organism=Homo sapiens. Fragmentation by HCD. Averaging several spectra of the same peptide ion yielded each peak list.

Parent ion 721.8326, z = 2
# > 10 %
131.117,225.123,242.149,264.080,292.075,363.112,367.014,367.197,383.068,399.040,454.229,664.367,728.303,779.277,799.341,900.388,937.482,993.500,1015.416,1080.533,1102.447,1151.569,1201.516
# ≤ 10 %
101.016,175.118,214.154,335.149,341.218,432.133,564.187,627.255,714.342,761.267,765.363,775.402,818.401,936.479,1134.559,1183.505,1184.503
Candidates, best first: {"LQVSDTATYEC(cam)R": "99%"}
Modified residues: carbamidomethylation on C11
Molecular formula: C59H95N17O23S
Monoisotopic mass: 1441.6507 Da
Share of listed intensity explained: 38%
Protein: V-set and immunoglobulin domain-containing protein 8 (VSIG8, P0DPA2)
Position in protein: 116-127
Order not fixed by the main ion series: L1-Q2, Y9-E10
Peak labels: y_1 (175.118), y_2 (335.149), y_4 (627.255), y_5 (728.303), y_6 (799.341), y_7 (900.388), y_8 (1015.416), y_9 (1102.447), y_10 (1201.516), b_2 (242.149), b_3 (341.218), y_10-H2O (1183.505), b_2-NH3 (225.123), a_2 (214.154), y_10-H2O isotope (1184.503)